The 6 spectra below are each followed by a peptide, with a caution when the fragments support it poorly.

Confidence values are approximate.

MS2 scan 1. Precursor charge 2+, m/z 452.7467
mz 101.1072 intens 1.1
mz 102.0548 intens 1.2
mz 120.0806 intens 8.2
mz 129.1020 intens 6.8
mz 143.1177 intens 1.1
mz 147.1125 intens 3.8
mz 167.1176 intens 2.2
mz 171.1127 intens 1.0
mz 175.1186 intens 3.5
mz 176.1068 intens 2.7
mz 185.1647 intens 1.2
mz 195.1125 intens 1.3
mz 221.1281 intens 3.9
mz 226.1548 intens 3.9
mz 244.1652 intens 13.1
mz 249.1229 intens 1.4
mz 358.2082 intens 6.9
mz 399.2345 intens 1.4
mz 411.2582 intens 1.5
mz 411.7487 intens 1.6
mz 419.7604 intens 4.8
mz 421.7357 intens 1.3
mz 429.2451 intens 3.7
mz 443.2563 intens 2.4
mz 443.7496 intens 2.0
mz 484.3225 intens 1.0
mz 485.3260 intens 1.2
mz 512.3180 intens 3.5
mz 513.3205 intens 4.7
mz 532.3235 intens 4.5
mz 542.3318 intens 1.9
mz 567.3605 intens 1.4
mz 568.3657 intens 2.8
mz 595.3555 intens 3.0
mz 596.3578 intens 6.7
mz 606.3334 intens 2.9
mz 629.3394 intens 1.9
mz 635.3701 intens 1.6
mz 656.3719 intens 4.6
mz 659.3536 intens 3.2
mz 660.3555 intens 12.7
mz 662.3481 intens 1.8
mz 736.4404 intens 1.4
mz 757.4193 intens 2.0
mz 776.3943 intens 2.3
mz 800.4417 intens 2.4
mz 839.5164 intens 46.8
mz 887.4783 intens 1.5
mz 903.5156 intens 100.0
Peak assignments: nothing assigned
Sequence: unidentified
Measured neutral mass: 903.479 Da

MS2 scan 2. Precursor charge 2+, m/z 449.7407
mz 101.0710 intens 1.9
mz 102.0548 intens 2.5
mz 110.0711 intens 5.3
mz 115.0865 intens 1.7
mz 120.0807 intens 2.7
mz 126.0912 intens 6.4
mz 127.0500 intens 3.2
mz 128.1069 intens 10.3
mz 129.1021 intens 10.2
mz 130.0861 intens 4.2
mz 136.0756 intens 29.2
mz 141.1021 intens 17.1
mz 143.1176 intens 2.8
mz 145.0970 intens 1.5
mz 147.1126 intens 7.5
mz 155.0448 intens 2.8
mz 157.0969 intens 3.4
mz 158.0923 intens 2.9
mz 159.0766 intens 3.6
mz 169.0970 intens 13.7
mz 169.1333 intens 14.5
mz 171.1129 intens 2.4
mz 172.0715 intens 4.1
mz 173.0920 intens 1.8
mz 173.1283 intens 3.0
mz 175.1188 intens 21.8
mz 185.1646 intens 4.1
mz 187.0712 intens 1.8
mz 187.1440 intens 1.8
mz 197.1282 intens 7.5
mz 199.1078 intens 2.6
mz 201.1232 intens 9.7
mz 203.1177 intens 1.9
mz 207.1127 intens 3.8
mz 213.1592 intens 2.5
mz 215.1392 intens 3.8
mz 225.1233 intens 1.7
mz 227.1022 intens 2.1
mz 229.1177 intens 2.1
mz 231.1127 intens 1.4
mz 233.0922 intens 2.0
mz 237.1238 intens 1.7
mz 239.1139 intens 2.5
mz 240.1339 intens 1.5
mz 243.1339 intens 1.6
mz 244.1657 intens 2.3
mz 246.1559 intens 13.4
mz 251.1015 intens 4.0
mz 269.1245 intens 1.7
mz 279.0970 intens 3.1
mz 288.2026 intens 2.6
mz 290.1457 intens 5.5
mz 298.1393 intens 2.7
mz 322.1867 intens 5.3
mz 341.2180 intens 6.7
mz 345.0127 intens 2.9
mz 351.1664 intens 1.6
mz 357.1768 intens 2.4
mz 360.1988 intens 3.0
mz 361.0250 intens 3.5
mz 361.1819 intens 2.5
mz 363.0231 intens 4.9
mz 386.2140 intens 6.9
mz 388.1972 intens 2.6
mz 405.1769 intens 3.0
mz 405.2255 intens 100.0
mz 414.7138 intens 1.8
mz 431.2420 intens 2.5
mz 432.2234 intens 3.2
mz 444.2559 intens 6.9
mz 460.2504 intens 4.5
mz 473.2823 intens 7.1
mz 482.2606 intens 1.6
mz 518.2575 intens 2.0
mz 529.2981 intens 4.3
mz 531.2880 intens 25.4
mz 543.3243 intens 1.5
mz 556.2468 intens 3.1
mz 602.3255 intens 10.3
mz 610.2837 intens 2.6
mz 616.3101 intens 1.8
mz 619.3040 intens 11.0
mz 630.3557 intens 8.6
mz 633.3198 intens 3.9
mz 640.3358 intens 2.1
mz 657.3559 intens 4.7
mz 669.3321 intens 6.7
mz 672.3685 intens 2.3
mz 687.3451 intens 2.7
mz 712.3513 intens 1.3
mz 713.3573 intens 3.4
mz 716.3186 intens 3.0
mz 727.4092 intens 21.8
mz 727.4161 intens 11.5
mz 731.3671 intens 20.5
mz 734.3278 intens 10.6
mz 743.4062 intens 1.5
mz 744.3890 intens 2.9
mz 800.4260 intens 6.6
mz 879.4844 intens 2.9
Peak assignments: y1+ +R 175.1188, y2+ +A 246.1559, y3+ +D 361.1819, y4+ +V 460.2504, y5+ +A 531.2880, y6+ +V 630.3557, y7+ +P 727.4092, b2+ +GN 172.0715, b3+ +P 269.1245, y1-NH3+ 158.0923, b2-NH3+ 155.0448, b4-NH3+ 351.1664
Sequence: GNPVAVDAR - highly likely, 95%
PTMs: none | Molecular formula: C37H63N13O13 | Share of listed intensity explained: 18% | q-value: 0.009 | Measured neutral mass: 897.467 Da

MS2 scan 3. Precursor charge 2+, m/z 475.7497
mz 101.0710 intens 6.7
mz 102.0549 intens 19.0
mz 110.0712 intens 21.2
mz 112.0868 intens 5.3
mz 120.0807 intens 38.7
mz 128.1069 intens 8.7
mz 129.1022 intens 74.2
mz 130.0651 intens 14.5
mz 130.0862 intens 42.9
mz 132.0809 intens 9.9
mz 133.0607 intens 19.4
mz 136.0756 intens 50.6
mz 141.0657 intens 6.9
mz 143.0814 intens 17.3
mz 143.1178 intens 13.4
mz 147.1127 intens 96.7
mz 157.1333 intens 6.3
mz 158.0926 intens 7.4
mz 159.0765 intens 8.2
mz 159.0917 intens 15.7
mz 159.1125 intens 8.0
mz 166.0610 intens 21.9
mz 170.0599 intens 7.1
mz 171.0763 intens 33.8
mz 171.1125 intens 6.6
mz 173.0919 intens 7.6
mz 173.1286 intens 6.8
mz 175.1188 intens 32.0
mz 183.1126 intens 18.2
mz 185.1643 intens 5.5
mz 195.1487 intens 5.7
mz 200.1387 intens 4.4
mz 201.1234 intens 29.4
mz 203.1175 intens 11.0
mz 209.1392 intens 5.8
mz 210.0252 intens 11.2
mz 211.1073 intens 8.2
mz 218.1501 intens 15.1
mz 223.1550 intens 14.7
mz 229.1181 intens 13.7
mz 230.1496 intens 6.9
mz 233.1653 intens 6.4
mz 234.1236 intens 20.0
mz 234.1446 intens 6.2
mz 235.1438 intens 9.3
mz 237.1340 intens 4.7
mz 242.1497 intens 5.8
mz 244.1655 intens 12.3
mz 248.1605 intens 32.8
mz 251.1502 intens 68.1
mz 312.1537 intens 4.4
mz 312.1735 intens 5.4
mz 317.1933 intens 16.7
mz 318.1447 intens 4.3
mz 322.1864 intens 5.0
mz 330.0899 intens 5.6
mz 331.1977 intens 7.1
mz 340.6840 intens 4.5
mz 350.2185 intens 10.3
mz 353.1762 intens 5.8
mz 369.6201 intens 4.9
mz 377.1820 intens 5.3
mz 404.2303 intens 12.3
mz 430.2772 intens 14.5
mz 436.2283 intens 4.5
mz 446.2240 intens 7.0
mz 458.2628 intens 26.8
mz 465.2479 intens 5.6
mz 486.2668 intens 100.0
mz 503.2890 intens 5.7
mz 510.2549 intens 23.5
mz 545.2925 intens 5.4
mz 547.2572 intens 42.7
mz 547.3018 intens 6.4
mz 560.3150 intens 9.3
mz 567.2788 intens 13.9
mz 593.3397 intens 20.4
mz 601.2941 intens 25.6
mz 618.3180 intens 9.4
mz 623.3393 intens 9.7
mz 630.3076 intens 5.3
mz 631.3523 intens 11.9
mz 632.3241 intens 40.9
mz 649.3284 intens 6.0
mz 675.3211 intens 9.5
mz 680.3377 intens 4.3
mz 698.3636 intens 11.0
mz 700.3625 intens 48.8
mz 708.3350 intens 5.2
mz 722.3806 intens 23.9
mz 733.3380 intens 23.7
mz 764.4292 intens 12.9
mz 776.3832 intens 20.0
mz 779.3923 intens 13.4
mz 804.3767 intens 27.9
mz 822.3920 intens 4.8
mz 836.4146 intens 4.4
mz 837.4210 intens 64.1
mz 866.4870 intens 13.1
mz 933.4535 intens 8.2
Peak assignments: nothing assigned
Sequence: unidentified
Measured neutral mass: 949.485 Da

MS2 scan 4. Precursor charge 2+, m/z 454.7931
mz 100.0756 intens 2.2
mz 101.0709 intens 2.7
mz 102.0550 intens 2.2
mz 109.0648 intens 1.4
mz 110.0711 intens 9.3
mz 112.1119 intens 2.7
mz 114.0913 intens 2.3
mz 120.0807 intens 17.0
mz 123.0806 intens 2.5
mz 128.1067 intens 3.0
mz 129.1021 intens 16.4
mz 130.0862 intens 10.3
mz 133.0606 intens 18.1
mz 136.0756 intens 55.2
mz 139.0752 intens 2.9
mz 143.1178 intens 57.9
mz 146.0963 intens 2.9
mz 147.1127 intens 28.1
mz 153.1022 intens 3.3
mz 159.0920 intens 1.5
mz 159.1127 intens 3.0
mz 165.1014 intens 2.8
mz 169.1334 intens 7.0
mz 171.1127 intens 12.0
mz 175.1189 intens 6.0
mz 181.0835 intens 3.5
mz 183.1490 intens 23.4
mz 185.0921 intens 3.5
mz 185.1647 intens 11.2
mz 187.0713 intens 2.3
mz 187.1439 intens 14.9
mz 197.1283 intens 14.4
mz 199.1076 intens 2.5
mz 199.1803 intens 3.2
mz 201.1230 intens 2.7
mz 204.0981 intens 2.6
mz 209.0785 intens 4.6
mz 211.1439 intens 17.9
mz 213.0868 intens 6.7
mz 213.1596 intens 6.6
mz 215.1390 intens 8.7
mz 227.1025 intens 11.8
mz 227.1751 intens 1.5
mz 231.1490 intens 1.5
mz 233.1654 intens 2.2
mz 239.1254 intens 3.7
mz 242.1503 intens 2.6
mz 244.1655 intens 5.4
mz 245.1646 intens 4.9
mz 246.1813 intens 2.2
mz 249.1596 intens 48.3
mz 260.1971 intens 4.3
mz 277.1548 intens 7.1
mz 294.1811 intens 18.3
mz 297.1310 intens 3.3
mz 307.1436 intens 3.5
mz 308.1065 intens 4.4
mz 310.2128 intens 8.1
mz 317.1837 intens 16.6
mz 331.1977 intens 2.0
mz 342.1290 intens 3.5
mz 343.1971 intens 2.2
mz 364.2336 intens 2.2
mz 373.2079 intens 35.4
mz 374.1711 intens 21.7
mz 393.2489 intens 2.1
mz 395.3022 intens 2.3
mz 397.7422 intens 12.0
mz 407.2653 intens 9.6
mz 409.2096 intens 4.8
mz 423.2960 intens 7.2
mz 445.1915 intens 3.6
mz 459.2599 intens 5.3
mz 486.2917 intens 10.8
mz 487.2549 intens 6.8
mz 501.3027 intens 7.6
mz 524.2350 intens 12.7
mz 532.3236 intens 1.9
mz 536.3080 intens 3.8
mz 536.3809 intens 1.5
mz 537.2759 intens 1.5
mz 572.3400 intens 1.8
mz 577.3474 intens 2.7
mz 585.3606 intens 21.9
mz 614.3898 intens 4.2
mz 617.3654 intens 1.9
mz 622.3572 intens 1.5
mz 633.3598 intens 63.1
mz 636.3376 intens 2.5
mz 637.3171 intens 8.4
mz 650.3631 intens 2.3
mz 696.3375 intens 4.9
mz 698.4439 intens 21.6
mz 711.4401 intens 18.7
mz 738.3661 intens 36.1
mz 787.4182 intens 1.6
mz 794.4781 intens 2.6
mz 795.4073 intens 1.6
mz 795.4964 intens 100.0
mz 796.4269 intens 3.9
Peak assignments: y1+ +K 147.1127, y2+ +P 244.1655, y3+ +E 373.2079, y4+ +L 486.2917, y6+ +VL 698.4439, y7+ +P 795.4964, b2+ +IP 211.1439, b3+ +V 310.2128, b4+ +L 423.2960, b5+ +L 536.3809, y1-H2O+ 129.1021, y1-NH3+ 130.0862, a2+ 183.1490, a4+ 395.3022, E immonium 102.0550
Sequence: IPVLLEPK - about even, 60%; alternatively LPLVLPEK - less likely, 25%
Different peptides fit this precursor.
Measured neutral mass: 907.572 Da

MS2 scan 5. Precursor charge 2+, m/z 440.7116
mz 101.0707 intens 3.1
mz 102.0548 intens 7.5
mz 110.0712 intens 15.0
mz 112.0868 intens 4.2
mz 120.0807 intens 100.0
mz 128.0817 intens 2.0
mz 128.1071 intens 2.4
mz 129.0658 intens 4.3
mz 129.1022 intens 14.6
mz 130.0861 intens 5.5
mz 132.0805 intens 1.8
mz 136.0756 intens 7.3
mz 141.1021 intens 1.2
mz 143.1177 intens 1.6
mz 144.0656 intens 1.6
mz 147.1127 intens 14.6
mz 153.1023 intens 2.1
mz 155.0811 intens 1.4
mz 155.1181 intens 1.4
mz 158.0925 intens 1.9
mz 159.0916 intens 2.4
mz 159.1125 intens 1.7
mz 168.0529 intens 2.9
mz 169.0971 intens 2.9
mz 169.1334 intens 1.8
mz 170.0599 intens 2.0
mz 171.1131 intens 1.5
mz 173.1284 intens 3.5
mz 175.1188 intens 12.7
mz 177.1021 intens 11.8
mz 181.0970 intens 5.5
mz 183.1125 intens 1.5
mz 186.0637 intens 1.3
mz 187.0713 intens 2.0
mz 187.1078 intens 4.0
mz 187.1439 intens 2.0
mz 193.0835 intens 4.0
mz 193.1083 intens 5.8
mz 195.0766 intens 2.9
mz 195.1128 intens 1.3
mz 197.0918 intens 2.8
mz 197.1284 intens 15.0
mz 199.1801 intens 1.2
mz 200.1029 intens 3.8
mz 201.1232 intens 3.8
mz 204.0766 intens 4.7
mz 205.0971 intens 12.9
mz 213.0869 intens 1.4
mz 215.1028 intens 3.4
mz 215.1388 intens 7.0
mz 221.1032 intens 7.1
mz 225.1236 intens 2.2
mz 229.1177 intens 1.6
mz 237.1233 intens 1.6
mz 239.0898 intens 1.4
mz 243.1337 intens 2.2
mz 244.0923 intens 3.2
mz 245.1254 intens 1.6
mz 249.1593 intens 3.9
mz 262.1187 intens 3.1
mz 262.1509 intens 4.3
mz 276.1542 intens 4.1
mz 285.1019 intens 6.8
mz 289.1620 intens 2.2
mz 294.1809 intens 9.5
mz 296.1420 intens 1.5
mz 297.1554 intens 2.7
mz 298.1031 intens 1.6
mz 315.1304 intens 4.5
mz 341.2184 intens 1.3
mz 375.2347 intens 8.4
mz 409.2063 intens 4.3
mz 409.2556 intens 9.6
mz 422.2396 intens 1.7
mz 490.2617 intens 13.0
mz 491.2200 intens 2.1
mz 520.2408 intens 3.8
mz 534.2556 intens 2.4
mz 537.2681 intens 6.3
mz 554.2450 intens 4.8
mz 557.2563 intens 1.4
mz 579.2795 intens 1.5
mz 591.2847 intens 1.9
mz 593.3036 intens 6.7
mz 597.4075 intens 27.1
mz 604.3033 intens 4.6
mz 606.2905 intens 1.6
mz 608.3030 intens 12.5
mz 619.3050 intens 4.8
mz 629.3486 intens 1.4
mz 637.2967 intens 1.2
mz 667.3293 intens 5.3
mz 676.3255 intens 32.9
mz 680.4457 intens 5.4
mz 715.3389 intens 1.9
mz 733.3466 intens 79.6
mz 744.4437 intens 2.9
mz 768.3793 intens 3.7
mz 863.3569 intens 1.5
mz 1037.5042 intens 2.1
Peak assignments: y1+ +R 175.1188, y2+ +S 262.1509, y3+ +I 375.2347, y4+ +D 490.2617, y5+ +E 619.3050, y6+ +G 676.3255, y7+ +G 733.3466, b2+ +FG 205.0971, b3+ +G 262.1187, y1-NH3+ 158.0925, y2-NH3+ 245.1254, y4-NH3++ 237.1233, y7-H2O+ 715.3389, a2+ 177.1021, int. IS-CO 173.1284, int. IS-H2O 183.1125, int. GE 187.0713, int. IS 201.1232, int. DI 229.1177, int. GGE 244.0923, E immonium 102.0548, R-NH3 immonium 112.0868, F immonium 120.0807
Sequence: FGGEDISR - almost certain, 98%
PTMs: none | Molecular formula: C37H57N11O14 | Share of listed intensity explained: 49% | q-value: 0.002 | Measured neutral mass: 879.409 Da

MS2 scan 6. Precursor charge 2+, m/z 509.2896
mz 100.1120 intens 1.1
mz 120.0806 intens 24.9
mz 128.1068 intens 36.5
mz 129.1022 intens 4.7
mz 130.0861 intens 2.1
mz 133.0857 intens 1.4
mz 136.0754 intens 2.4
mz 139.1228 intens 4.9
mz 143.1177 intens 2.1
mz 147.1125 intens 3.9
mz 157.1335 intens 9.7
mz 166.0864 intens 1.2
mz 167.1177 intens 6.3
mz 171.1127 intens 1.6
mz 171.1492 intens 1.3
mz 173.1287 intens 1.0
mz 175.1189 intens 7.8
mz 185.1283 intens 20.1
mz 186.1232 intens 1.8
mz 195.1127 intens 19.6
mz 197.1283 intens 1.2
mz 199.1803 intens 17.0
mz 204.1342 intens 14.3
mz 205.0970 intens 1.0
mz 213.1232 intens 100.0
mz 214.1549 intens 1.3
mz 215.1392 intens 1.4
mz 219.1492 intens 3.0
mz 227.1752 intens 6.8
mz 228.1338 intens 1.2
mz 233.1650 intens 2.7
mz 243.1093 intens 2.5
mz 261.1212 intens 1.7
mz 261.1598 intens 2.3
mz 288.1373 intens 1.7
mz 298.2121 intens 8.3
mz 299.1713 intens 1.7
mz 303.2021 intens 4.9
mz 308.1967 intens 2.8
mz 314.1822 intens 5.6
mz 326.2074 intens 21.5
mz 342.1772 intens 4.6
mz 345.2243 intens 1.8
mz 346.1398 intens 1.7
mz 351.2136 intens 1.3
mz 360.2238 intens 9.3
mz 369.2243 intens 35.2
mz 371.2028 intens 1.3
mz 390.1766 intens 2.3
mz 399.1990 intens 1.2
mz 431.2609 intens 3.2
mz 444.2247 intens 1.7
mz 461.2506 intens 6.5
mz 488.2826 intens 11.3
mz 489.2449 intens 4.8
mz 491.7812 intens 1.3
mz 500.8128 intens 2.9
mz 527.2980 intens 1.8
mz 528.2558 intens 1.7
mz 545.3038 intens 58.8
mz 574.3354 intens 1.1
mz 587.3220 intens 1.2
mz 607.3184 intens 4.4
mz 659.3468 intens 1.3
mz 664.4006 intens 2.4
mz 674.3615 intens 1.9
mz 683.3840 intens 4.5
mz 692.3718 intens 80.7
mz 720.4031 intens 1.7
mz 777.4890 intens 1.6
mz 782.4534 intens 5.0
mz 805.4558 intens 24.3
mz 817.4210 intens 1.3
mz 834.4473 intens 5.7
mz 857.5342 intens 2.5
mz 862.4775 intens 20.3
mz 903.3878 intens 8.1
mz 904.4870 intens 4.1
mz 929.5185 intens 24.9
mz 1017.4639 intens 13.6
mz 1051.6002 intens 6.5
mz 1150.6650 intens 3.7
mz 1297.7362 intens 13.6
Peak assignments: nothing assigned
Sequence: no reliable match
Measured neutral mass: 1016.565 Da

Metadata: Species: Nicotiana benthamiana. Formaldehyde-fixed leaves; FANS then FAPS of CoilinA-GFP particles, ultracentrifugation; or TurboID biotin labelling with streptavidin enrichment. SDS-PAGE in-gel digestion, C18 StageTips; nanoLC-MS/MS on Exploris 480 (top20 HCD) or Q Exactive HF (top7). Digestion enzyme: trypsin. The software merged each recognised isotope cluster into one peak at charge 1.